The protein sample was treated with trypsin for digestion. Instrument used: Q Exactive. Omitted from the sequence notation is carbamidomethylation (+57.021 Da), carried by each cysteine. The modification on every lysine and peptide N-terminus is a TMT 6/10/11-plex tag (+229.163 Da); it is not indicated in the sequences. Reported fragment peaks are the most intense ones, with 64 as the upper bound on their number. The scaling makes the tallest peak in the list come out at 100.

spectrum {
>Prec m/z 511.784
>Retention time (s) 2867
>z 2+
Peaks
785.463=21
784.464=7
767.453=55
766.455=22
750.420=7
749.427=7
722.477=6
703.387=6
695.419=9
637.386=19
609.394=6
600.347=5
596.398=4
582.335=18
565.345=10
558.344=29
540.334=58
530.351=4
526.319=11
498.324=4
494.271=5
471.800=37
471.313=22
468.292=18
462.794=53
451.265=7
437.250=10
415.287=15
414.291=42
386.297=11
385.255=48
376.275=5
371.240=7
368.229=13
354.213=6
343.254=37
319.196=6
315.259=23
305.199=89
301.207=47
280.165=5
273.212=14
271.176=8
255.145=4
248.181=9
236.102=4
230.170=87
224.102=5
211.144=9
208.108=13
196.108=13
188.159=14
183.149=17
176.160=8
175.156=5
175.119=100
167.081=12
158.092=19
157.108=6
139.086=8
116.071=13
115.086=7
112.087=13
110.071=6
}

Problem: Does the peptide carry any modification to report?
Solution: Yes, the peptide bears phosphorylation on S4.

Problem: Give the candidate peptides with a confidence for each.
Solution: LAGS(ph)PIR (99%)

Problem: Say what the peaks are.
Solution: 175.119: y1, 230.170: cleaved tag, 540.334: b4-H3PO4, 462.794: precursor-H3PO4^2+, 385.255: y3, 414.291: b2, 343.254: b1, 315.259: a1, 471.313: b3, 637.386: b5-H3PO4, 158.092: y1-NH3, 582.335: y6-H3PO4, 112.087: imm R-NH3, 368.229: y3-NH3, 386.297: a2, 271.176: y2-NH3, 157.108: y1-H2O

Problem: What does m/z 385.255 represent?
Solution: m/z 385.255 represents y3, namely the last 3 residues (PIR), charge 1+.

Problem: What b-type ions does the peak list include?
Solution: b1, b2 and b3.

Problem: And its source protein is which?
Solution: MAP kinase-activating death domain protein (MADD, Q8WXG6), residues 1267 to 1273.

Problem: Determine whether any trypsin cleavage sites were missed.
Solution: No site was missed.